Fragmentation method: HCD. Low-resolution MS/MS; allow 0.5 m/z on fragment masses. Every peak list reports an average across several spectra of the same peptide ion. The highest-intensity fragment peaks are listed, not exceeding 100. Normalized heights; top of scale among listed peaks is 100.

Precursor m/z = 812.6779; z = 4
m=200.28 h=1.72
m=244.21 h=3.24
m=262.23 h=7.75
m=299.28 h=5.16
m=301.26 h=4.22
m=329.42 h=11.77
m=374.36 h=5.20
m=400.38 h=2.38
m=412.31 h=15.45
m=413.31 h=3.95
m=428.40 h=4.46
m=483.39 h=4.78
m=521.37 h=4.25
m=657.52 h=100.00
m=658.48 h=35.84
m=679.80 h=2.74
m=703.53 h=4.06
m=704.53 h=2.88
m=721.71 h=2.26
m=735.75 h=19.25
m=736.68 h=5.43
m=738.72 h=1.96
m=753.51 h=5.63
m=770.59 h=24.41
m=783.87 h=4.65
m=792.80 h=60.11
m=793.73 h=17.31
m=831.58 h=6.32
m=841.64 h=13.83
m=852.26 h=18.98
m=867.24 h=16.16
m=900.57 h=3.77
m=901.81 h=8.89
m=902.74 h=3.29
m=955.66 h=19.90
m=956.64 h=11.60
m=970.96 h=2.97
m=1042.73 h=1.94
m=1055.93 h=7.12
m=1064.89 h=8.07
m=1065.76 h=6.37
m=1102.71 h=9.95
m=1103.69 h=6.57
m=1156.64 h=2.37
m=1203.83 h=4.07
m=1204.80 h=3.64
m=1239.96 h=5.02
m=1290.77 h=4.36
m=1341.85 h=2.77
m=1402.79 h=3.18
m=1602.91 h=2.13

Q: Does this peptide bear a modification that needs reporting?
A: No, none.

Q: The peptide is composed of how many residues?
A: Peptide length = 28 residues.

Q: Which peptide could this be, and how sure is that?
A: KVTVFQQPHYLQNFVQSTFNALPADQVK
Estimated probability: 99%
Alternatives: none

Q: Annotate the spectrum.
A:
374.36,y3
657.52,y6
770.59,y7
841.64,y8
955.66,y9
1102.71,y10
1203.83,y11
1290.77,y12
428.40,b4
703.53,b6
831.58,b7
1341.85,b11
735.75,b12++
792.80,b13++
1239.96,b21++
753.51,y7-NH3
1064.89,b18-H2O++
200.28,a2
301.26,a3
400.38,a4
329.42,b3 or y6++
658.48,y6 isotope
956.64,y9 isotope
1103.69,y10 isotope
1204.80,y11 isotope